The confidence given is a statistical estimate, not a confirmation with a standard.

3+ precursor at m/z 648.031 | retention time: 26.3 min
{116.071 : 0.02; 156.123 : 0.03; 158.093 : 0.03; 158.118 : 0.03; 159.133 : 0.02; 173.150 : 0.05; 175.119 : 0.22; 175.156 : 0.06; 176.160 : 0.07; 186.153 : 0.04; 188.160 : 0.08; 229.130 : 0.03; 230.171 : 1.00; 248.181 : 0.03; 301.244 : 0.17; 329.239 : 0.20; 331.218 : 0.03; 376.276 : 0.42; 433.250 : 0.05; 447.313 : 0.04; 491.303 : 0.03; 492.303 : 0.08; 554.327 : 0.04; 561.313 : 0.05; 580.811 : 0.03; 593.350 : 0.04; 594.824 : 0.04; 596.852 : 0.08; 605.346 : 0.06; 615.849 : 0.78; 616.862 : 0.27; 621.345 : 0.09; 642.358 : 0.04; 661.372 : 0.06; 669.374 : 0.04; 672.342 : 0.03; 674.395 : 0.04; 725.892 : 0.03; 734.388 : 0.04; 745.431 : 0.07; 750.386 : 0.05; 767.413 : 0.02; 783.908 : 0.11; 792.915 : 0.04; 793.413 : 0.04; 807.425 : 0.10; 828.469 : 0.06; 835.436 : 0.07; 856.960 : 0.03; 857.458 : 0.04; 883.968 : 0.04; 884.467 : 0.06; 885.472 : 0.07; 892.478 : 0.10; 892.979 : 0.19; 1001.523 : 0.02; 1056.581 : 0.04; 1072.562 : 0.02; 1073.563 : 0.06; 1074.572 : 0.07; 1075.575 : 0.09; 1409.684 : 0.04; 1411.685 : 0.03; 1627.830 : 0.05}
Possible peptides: {"[TMT6plex]-VYEEK[TMT6plex]TENDK[TMT6plex]": "almost certain"}
Cleavages seen: 9 of 9
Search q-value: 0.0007
Source protein: Mitochondrial transcription rescue factor 1 (Mtres1, Q9CQF4)
Organism: Mus musculus
Precursor neutral mass: 1941.071 Da
Explained peaks:
| m/z | ion |
|---|---|
| 230.17 | intact tag |
| 301.24 | a1 |
| 329.24 | b1 |
| 376.28 | y1 |
| 491.30 | y2 |
| 492.30 | b2 |
| 554.33 | b5²⁺ |
| 593.35 | a3 |
| 596.85 | y6²⁺ |
| 605.35 | y3 |
| 621.35 | b3 |
| 642.36 | precursor-NH3³⁺ |
| 661.37 | y7²⁺ |
| 669.37 | b7²⁺ |
| 725.89 | y8²⁺ |
| 734.39 | y4 |
| 750.39 | b4 |
| 783.91 | b9²⁺ |
| 807.43 | y9²⁺ |
| 835.44 | y5 |

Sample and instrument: The sample material stems from Mus musculus. Conditions of this sample: strain: C57BL/6 background; material: tibialis anterior muscle; health: mixed: healthy and Duchenne muscular dystrophy models; time: 16 weeks of age; multiplexed genotypes: wild type, mdx, mdx52 (3 mice each); fraction: IEF fraction 47. Digestion: trypsin. Spectra were recorded on Q Exactive using HCD fragmentation.